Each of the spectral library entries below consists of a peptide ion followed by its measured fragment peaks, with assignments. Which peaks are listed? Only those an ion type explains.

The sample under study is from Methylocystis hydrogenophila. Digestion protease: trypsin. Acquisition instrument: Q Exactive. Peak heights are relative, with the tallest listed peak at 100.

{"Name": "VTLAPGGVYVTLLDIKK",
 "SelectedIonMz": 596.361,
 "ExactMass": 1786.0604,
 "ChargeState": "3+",
 "moz": [129.102, 136.076, 147.113, 155.082, 173.129, 183.113, 187.144, 201.124, 212.103, 215.139, 275.208, 286.177, 296.197, 311.172, 314.207, 388.293, 443.251, 474.235, 503.319, 573.302, 616.406, 653.396, 701.919, 729.488, 737.437, 830.535, 929.604, 1092.671, 1248.751, 1305.780, 1402.834],
 "rel_int": [19, 15, 7, 7, 32, 18, 18, 26, 17, 24, 11, 7, 36, 30, 6, 12, 5, 18, 9, 10, 12, 5, 100, 11, 24, 36, 23, 39, 5, 15, 9],
 "ann": ["y1-H2O+", "imm. Y", "y1+", "internal PG", "a2+", "b2-H2O+", "internal TL-CO", "b2+", "internal PGG", "internal TL", "y2+", "internal TLA", "b3-H2O+", "internal PGGV", "b3+", "y3+", "internal TLLD", "internal PGGVY", "y4+", "internal PGGVYV", "y5+", "y12++", "y13++", "y6+", "y14++", "y7+", "y8+", "y9+", "y11+", "y12+", "y13+"]}
Match probability: 99%

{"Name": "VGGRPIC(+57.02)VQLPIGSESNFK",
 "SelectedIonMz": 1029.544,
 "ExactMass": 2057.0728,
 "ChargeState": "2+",
 "moz": [147.113, 294.181, 370.220, 391.198, 408.224, 495.256, 540.803, 580.358, 624.298, 711.326, 768.350, 811.458, 839.456, 951.495, 956.487, 960.477, 961.466, 967.518, 978.489, 980.012, 1020.543, 1021.036, 1052.604, 1080.598, 1091.570, 1219.628, 1262.747, 1290.734, 1347.760, 1434.797, 1478.731, 1535.841, 1563.828, 1650.868, 1688.862, 1764.900],
 "rel_int": [10, 22, 25, 6, 13, 29, 5, 9, 8, 9, 37, 6, 10, 5, 13, 7, 14, 27, 79, 5, 21, 42, 32, 100, 13, 5, 12, 33, 10, 9, 6, 5, 20, 8, 11, 15],
 "ann": ["y1+", "y2+", "b4+", "y3-NH3+", "y3+", "y4+", "b10++", "b6+", "y5+", "y6+", "y7+", "a8+", "b8+", "y17++", "b18++", "y9-H2O+", "y9-NH3+", "b9+", "y9+", "y18++", "precursor-H2O++", "precursor-NH3++", "a10+", "b10+", "y10+", "y11+", "a12+", "b12+", "b13+", "b14+", "y13+", "a15+", "b15+", "b16+", "y15+", "b17+"]}
Match probability: 99%

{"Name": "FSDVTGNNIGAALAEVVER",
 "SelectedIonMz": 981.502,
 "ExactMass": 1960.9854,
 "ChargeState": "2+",
 "moz": [175.119, 332.125, 350.135, 403.233, 502.298, 631.344, 702.383, 815.462, 886.503, 948.445, 957.546, 1014.559, 1127.646, 1241.684, 1355.734, 1412.755, 1513.790],
 "rel_int": [18, 13, 23, 10, 9, 10, 15, 16, 18, 9, 12, 100, 24, 17, 11, 29, 23],
 "ann": ["y1+", "b3-H2O+", "b3+", "y3+", "y4+", "y5+", "y6+", "y7+", "y8+", "b9+", "y9+", "y10+", "y11+", "y12+", "y13+", "y14+", "y15+"]}
Match probability: 99%

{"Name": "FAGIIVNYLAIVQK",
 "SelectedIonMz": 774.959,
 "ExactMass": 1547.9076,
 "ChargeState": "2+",
 "moz": [120.081, 129.102, 136.076, 143.118, 147.113, 171.113, 191.118, 219.113, 242.150, 275.171, 276.134, 284.196, 361.224, 374.240, 389.218, 462.236, 487.327, 558.360, 834.506, 948.559, 1047.620, 1160.694],
 "rel_int": [96, 25, 29, 34, 23, 9, 23, 48, 21, 17, 100, 14, 67, 30, 50, 18, 15, 13, 15, 44, 59, 64],
 "ann": ["imm. F", "y1-H2O+", "imm. Y", "internal GI-CO", "y1+", "internal GI", "a2+", "b2+", "internal AGI", "y2+", "b3+", "internal GII", "a4+", "y3+", "b4+", "internal NYLA", "y4+", "y5+", "y7+", "y8+", "y9+", "y10+"]}
Match probability: 99%

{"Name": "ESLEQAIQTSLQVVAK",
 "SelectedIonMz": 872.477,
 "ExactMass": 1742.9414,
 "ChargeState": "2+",
 "moz": [129.102, 147.113, 201.124, 217.082, 218.151, 243.134, 258.108, 312.156, 317.219, 330.167, 441.198, 459.211, 544.344, 640.293, 658.305, 744.461, 845.510, 956.545, 973.568, 1086.656, 1157.692, 1285.753],
 "rel_int": [26, 22, 20, 20, 30, 36, 25, 50, 29, 21, 19, 20, 21, 34, 32, 33, 57, 32, 100, 79, 69, 34],
 "ann": ["y1-H2O+", "y1+", "y2-NH3+", "b2+", "y2+", "internal LE", "internal EQ", "b3-H2O+", "y3+", "b3+", "b4-H2O+", "b4+", "y5+", "b6-H2O+", "b6+", "y7+", "y8+", "y9-NH3+", "y9+", "y10+", "y11+", "y12+"]}
Match probability: 99%